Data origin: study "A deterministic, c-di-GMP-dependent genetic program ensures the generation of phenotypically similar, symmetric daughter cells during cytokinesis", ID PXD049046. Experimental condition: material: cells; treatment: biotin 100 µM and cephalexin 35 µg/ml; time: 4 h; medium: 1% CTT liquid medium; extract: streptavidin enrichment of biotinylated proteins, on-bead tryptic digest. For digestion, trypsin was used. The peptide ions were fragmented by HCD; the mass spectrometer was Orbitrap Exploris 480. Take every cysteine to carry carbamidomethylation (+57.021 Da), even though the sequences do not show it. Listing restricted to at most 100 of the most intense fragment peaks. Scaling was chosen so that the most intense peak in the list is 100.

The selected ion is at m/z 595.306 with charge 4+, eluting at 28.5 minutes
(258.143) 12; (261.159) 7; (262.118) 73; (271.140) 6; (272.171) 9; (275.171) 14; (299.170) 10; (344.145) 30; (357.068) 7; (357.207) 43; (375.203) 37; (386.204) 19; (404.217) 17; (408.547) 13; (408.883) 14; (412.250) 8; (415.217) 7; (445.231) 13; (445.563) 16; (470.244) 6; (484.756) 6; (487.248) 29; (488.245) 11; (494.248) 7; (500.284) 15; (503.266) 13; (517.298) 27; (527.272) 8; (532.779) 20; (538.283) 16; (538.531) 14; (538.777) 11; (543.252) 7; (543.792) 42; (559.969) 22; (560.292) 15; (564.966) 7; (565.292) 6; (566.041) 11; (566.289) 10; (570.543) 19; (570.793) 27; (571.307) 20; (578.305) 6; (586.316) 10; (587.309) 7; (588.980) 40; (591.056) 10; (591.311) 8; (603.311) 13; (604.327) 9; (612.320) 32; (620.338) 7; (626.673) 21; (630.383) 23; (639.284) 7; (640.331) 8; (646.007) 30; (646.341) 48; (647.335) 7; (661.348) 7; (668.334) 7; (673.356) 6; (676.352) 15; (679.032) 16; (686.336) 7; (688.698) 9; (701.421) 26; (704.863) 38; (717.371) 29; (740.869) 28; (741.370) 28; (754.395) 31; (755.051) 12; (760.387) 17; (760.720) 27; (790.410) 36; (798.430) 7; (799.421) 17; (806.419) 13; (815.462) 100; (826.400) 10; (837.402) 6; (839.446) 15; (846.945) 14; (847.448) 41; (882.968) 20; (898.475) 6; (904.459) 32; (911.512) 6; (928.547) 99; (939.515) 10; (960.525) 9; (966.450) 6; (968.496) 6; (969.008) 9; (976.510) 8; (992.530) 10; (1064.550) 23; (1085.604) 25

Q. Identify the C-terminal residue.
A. Arginine (R).

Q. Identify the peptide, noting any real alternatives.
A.
#1 VEDVKDIVEQHLMEGRPVER: 99%

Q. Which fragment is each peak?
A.
344.145,b3
357.207,y6 2+
386.204,y3-NH3
408.547,y10 3+
408.883,y10 3+ 13C
487.248,y8 2+
494.248,y12 3+
500.284,y4
527.272,y13 3+
538.283,y18 4+
538.531,y18 4+ 13C
543.792,y9 2+
564.966,y14 3+
570.543,y19 4+
570.793,y19 4+ 13C
571.307,b5
578.305,b10 2+
591.056,p-NH3 4+
591.311,p-NH3 4+ 13C
603.311,y15 3+
612.320,y10 2+
646.007,y16 3+
646.341,y16 3+ 13C
676.352,y11 2+
679.032,y17 3+
686.336,b6
717.371,y18 3+
740.869,y12 2+
741.370,y12 2+ 13C
760.387,y19 3+
760.720,y19 3+ 13C
790.410,y13 2+
799.421,b7
846.945,y14 2+
904.459,y15 2+
968.496,y16 2+
Looks chimeric with: NFINAIIEQK (2+), giving b2 262.118, y2 275.171, b3 375.203, y3 404.217, y4 517.298, y5 630.383, y6 701.421, y7 815.462, y8 928.547